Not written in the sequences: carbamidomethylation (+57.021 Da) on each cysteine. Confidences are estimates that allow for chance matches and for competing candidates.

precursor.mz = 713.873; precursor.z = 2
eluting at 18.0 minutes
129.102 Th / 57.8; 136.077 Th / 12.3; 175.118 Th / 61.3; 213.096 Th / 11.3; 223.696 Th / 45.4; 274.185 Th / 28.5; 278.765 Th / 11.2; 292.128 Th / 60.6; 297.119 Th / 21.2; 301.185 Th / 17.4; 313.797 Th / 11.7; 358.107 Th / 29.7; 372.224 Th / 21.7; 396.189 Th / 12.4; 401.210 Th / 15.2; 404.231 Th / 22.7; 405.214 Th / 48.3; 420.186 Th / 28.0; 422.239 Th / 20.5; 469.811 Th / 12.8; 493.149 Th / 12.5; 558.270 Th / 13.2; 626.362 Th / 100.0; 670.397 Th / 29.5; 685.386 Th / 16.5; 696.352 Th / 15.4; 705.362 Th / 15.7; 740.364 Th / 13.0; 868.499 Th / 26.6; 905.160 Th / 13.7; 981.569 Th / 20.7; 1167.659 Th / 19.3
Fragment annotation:
- 175.118: y(1)
- 401.210: y(3)
- 626.362: y(5)
- 868.499: y(7)
- 981.569: y(8)
- 1167.659: y(10)
- 358.107: b(3)-NH3
- 705.362: prec-NH3 2+
Likeliest peptide: QMDALNKPKPER
How sure: 0.99
Modifications: none; Chemical formula: C60H103N19O19S; Monoisotopic mass: 1425.7398 Da; Matched intensity: 34%; Bond coverage: 6 of 11; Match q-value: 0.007; From protein: Zinc finger FYVE domain-containing protein (Zfyve9, A2A8R0); Protein positions: 211-222; Protein's organism: Mus musculus; Order taken from the database: Q1-M2, D3-A4, N6-K7, P8-K9, P10-E11

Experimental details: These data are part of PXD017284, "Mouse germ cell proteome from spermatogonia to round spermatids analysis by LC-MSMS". The sample was taken from Mus musculus. The sample: material: male germ cells; fraction: fraction 2. Proteolysis: trypsin. Fragment spectra were generated by HCD and measured on Q Exactive HF.